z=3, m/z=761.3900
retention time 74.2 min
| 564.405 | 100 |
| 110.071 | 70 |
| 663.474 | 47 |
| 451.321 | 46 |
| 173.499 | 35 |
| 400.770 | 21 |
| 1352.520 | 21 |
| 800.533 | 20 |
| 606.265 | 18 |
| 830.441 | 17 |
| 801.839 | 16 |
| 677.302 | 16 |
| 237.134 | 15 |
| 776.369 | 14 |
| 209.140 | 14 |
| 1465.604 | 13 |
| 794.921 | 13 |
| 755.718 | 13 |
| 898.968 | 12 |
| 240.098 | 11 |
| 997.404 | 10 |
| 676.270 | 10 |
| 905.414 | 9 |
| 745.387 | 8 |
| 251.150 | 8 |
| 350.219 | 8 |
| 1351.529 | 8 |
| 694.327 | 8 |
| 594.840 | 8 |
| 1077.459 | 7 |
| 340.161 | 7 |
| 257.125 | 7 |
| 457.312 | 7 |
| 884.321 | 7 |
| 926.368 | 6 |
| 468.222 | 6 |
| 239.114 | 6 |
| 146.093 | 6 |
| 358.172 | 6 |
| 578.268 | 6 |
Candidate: QQTQHAVEGDC[+57.0215]DIHVLK[+304.2071]
How sure: 0.99
Mods: carbamidomethylation on C11 and a TMTpro tag on K17 | Formula: C90[13C]7H157N27[15N]2O32S | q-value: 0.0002 | Source protein: Alpha-2-HS-glycoprotein (AHSG, P12763) | Residues: 104-120 | Species: Bos taurus | Measured neutral mass: 2281.148 Da
Peak identities:
110.07 → Imm-H
209.14 → int. HV-CO
237.13 → int. HV
239.11 → b2-H2O
240.10 → b2-NH3
251.15 → int. IH
257.13 → b2
340.16 → b3-H2O
350.22 → int. IHV
358.17 → b3
400.77 → y4++
451.32 → y1
457.31 → y5++
468.22 → b4-H2O
564.41 → y2
594.84 → y7++
606.27 → b5-NH3
663.47 → y3
676.27 → b12-H2O++
677.30 → b6-NH3
694.33 → b6
745.39 → y10++
755.72 → prec-NH3+++
776.37 → b7-NH3
794.92 → y11++
800.53 → y4
801.84 → b14-NH3++
830.44 → y12++
898.97 → y13++
905.41 → b8-NH3
1077.46 → b10-NH3
1351.53 → b12-H2O
1352.52 → b12-NH3
1465.60 → b13-NH3

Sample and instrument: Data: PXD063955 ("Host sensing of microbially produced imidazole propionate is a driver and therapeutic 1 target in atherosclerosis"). Sampled organism(s): Mus musculus. Protease for the digest: trypsin. Which instrument and fragmentation? Orbitrap Fusion and HCD.